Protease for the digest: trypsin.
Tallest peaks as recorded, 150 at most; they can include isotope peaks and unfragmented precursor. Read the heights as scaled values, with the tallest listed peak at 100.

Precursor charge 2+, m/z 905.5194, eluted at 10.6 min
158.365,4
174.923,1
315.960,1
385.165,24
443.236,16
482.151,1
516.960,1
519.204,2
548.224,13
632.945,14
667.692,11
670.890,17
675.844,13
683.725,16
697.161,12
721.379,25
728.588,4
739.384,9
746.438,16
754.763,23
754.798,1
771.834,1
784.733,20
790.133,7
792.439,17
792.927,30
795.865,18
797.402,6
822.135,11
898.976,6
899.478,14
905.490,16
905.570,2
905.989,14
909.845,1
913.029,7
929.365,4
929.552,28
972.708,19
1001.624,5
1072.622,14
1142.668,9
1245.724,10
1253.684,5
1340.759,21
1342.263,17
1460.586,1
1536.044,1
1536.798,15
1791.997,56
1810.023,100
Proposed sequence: IINEPTAAAIAYGLHKK
Estimated confidence: 90%
Monoisotopic mass: 1809.0149 Da; Precursor mass error: +5.2 ppm; Matched intensity: 32%; Bonds covered: 5 of 16; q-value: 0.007
Peak labels:
  929.55 y8
  1142.67 y11 +AAA
  1340.76 y13 +PT
  670.89 y13++
  792.44 y15++ +NE
  739.38 b7
  721.38 b7-H2O
  1810.02 p